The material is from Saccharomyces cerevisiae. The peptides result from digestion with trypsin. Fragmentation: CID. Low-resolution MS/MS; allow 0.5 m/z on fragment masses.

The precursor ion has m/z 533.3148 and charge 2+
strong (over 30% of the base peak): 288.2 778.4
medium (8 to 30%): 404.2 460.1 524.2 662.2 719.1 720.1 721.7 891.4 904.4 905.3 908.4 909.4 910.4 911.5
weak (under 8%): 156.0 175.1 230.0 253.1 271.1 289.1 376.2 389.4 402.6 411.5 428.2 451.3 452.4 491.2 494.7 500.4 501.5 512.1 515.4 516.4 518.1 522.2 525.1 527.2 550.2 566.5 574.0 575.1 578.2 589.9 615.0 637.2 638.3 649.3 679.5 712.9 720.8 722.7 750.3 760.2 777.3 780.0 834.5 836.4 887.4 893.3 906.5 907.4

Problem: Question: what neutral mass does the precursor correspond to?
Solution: Subtract 1.00728 from the m/z and multiply the result by 2: 1064.615 Da.

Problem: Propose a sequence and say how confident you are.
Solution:
1. [+304.2054]-VSSAEIR, 95%

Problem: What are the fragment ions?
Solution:
y1: 175.1
y2-17: 271.1
y2: 288.2
b1: 404.2
b2: 491.2
precursor-18(2+): 524.2
b3: 578.2
b4: 649.3
y6: 662.2
a5: 750.3
b5: 778.4
b6: 891.4

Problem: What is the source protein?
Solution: Acetyl-CoA carboxylase (ACC1, Q00955), residues 1420 to 1426.